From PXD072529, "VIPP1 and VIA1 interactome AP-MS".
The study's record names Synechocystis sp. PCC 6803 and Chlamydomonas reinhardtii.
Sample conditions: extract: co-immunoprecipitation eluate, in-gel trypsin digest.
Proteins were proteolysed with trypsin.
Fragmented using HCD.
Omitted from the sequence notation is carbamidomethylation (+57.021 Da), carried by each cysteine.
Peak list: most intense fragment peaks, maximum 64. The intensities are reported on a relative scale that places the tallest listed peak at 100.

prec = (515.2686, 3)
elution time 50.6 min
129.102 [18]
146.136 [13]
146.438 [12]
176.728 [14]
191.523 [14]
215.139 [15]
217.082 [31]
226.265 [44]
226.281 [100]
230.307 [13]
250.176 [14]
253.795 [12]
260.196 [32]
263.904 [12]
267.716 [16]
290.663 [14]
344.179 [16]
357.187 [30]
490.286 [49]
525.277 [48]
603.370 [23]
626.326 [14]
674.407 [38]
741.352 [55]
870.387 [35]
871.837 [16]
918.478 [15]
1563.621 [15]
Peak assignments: 741.352 [b7] | 490.286 [y4] | 525.277 [b5] | 674.407 [y6] | 870.387 [b8] | 260.196 [y2] | 217.082 [int. TD] | 357.187 [b3] | 603.370 [y5] | 129.102 [y1-H2O] | 344.179 [int. LTE] | 918.478 [y8] | 215.139 [int. LT] | 626.326 [b6]
Peptide call: ERAPATDEALTELK
Assignment confidence: 0.99
Molecular formula: C65H110N18O25
Explained intensity: 58%
Bonds covered: 8 of 13
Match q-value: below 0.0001
Precursor neutral mass: 1542.784 Da